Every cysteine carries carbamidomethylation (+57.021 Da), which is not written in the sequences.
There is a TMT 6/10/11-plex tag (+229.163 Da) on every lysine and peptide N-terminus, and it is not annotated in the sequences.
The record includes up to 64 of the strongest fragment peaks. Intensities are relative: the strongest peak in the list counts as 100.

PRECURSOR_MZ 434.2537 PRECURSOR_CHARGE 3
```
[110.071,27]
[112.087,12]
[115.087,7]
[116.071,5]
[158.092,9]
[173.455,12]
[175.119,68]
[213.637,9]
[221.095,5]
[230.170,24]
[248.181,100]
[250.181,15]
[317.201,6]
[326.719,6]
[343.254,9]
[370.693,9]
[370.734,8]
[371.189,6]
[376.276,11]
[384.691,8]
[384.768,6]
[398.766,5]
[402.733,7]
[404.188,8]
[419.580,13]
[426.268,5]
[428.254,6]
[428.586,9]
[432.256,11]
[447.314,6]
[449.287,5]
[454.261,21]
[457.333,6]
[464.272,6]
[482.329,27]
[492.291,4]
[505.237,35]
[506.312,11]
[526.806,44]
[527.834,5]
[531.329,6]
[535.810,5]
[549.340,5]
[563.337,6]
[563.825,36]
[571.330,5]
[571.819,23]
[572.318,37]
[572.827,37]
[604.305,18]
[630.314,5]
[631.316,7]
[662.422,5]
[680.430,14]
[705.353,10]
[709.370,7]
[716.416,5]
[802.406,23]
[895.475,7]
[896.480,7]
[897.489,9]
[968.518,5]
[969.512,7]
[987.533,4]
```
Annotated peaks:
112.087 immonium R-NH3
158.092 y1-NH3
175.119 y1
230.170 whole tag
250.181 b2^2
343.254 b1
398.766 b5^2
404.188 y3
428.254 precursor-H2O^3
428.586 precursor-H2O^3 M+1
449.287 b6^2
482.329 b2-NH3
505.237 y4
506.312 b7^2
563.825 b8^2
604.305 y5
680.430 b4-NH3
705.353 y6
802.406 y7
Proposed peptides:
#1 LRPTVTNDR [99%]
Modifications: only the fixed ones
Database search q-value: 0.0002

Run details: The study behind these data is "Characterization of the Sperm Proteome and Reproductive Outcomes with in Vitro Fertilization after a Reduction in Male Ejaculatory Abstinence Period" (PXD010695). Taxonomy: Homo sapiens. Recorded for this sample: material: sperm from semen; clinical group: normal. The enzyme used for digestion was trypsin. The instrument was Orbitrap Fusion, and the fragmentation method was HCD.